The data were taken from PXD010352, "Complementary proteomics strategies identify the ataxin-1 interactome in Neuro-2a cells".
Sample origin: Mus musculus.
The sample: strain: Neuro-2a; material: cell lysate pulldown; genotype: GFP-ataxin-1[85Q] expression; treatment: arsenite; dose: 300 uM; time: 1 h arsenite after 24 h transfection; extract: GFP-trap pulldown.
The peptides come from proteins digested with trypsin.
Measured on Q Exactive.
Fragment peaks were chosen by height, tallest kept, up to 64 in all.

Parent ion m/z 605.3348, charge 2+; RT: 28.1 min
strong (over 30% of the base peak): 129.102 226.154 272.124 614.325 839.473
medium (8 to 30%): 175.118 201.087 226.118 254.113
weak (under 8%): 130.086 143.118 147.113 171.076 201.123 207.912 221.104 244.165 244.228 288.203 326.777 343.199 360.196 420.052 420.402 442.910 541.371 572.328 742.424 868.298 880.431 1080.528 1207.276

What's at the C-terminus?
Arginine (R)

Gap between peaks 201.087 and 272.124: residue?
The gap is 71.037, which matches alanine (A), residue mass 71.037.

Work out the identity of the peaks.
175.118,y1
614.325,y6
742.424,y7
839.473,y8
201.087,b2
272.124,b3
254.113,b3-H2O
226.154,int. PK

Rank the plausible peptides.
EAAVPKPSAPSR - very high

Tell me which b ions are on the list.
b2 and b3.

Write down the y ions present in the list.
y1, y6, y7 and y8.

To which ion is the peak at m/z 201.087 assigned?
What appears at m/z 201.087 is b2, namely the first 2 residues (EA), charge 1+.

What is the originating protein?
28S rRNA (cytosine-C(5))-methyltransferase (Nop2, Q922K7), residues 690 to 701.